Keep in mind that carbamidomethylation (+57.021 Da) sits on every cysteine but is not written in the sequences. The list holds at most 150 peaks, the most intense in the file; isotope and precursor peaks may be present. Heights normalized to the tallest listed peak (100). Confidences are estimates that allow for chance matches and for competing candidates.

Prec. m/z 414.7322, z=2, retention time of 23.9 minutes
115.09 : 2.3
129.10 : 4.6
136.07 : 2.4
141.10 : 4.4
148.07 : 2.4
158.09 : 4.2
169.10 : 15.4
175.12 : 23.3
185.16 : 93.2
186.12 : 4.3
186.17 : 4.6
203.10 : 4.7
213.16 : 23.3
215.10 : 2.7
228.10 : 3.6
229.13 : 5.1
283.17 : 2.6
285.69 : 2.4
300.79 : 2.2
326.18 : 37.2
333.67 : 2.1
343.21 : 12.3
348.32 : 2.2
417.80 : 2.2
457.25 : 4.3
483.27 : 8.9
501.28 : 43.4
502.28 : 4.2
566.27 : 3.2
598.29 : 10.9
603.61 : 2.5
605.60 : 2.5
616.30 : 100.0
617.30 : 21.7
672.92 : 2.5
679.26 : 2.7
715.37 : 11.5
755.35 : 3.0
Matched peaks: {"141.10": "internal-PA-CO", "158.09": "y1-NH3", "169.10": "internal-PA", "175.12": "y1", "185.16": "a2", "186.17": "a2 isotope", "213.16": "b2", "215.10": "internal-VD", "229.13": "y2-NH3", "326.18": "y3-NH3", "343.21": "y3", "483.27": "y5-H2O", "501.28": "y5", "502.28": "y5 isotope", "598.29": "y6-H2O", "616.30": "y6", "617.30": "y6 isotope", "715.37": "y7"}
Possible identities:
#1 LVDGTPAR (very strong)
Modifications: none
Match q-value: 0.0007
Observed mass: 827.450 Da
Order not fixed by the main ion series: G4-T5, P6-A7

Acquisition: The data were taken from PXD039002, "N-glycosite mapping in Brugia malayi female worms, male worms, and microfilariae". organism=Brugia malayi. Experimental condition: material: whole worms; time: adult female; treatment: PNGase F deglycosylation in 18O water; extract: total tryptic peptides (no enrichment). Digestion enzyme: trypsin. Acquisition details: instrument Q Exactive, fragmentation HCD.